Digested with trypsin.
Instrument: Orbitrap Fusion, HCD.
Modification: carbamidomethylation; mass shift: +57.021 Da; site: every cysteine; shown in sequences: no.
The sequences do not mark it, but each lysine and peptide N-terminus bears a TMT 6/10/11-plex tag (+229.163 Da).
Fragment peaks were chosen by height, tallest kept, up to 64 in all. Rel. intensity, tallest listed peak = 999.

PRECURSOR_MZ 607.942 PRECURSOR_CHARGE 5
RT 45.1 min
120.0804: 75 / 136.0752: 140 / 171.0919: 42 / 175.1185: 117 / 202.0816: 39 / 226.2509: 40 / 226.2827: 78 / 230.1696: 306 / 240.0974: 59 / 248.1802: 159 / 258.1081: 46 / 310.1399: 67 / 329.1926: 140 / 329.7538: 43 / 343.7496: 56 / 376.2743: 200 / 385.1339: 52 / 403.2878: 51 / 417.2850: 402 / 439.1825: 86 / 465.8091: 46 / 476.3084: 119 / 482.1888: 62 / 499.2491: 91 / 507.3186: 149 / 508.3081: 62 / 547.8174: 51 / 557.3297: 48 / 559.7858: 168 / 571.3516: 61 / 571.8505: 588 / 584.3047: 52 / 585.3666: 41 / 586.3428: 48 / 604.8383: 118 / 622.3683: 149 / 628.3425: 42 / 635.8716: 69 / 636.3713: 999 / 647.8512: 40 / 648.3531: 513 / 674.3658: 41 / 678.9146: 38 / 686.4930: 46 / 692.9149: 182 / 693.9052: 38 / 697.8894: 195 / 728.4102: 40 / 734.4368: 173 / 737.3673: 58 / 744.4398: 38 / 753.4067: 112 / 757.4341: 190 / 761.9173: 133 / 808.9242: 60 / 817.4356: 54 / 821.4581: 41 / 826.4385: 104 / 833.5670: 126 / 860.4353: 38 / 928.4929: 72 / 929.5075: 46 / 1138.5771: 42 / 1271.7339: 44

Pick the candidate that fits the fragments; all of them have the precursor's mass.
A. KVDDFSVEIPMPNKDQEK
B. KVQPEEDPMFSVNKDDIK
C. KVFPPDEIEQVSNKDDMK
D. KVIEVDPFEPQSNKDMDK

KVFPPDEIEQVSNKDDMK, candidate C.

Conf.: secure
Fragment assignments:
120.0804,imm(F)
202.0816,SN internal
230.1696,intact tag
240.0974,EQ-H2O internal
258.1081,EQ internal
310.1399,PPD internal
343.7496,b2++
376.2743,y1
417.2850,b3++
439.1825,PPDE internal
465.8091,b4++
507.3186,y2
547.8174,y5++
571.8505,b6++
604.8383,y6++
636.3713,b7++
648.3531,y7++
674.3658,SNKD internal
686.4930,b2
692.9149,b8++
697.8894,y8++
737.3673,y4
753.4067,y9-NH3++
757.4341,b9++
761.9173,y9++
817.4356,y10-H2O++
821.4581,b10++
826.4385,y10++
833.5670,b3
1271.7339,b7